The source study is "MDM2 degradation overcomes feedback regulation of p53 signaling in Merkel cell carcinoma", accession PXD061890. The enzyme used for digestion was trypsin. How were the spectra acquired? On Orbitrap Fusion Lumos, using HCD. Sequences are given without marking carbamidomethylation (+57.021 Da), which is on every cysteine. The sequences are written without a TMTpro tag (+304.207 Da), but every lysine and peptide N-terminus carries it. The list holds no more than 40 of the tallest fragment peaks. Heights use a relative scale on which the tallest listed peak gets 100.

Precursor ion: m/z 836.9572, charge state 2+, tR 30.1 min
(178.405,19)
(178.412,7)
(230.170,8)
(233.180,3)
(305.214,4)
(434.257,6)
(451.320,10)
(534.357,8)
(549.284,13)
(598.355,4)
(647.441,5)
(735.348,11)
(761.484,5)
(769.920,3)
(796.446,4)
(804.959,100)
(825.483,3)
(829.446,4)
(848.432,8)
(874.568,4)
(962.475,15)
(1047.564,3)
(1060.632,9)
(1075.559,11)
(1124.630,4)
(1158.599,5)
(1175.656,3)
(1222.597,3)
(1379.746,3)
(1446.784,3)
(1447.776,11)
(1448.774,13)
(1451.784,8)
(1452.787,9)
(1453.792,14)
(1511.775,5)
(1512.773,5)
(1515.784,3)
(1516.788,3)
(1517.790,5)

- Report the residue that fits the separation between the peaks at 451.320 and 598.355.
  A difference of 147.035 is observed; it matches methionine (M) with oxidation, residue mass 147.035.

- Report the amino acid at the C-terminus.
  Lysine, i.e. K.

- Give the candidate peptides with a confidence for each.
  EDGELNLM[Oxidation]K - 99%

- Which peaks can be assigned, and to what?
  p-CH4SO++	804.959
b(6)+	962.475
b(2)+	549.284
b(4)+	735.348
b(7)+	1075.559
y(1)+	451.320
y(7)-CH4SO+	1060.632
b(5)+	848.432
y(2)-CH4SO+	534.357
b(1)+	434.257
b(8)-CH4SO+	1158.599
y(4)-CH4SO+	761.484
y(3)-CH4SO+	647.441
y(5)-CH4SO+	874.568
y(2)+	598.355
intact tag	305.214
y(7)+	1124.630
a(7)+	1047.564
y(4)+	825.483
y(8)-CH4SO+	1175.656
b(8)+	1222.597

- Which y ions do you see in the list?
  y1, y2, y4 and y7.

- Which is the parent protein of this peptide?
  FACT complex subunit SPT16 (SUPT16H, Q9Y5B9), residues 176 to 184.